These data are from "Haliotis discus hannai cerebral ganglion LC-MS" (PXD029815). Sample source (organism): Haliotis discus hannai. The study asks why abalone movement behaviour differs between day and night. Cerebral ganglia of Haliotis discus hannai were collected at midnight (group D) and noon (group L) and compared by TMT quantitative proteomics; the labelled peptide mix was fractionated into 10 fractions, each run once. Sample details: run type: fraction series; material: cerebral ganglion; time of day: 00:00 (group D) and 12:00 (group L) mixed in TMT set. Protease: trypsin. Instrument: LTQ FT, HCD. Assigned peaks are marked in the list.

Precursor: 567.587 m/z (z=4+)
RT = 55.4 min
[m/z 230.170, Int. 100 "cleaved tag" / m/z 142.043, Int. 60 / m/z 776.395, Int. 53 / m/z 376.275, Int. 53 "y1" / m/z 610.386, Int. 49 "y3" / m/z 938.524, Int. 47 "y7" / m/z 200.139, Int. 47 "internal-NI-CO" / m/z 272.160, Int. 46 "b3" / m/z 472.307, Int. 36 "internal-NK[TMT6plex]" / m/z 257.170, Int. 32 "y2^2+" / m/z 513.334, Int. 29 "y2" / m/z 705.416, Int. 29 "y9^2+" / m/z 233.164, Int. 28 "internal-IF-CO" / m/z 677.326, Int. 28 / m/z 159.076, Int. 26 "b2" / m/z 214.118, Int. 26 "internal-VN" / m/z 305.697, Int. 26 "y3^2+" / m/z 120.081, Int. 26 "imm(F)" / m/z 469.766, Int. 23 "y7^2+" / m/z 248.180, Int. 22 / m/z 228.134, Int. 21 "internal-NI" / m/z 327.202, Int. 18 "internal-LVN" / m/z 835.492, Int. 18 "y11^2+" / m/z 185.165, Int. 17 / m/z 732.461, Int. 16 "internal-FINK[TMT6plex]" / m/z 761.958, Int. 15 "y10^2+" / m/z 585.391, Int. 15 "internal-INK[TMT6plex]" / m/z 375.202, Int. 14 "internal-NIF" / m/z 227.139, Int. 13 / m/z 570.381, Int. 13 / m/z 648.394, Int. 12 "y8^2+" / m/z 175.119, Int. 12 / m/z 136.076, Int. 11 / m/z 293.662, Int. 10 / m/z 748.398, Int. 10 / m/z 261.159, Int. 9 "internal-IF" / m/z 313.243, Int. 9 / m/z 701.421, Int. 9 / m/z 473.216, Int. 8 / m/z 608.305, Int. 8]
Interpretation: SALVNIFINK[TMT6plex]PGSSPHK[TMT6plex]
Probability: 0.99
Mods: a TMT 6/10/11-plex tag on K10 and a TMT 6/10/11-plex tag on K17 | Formula: C98[13C]8H173N25[15N]2O27 | Backbone bonds with an ion: 10 of 16 | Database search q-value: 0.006 | Neutral mass: 2266.319 Da | Stretches of unproven order: S1-A2, V4-I6, P11-S14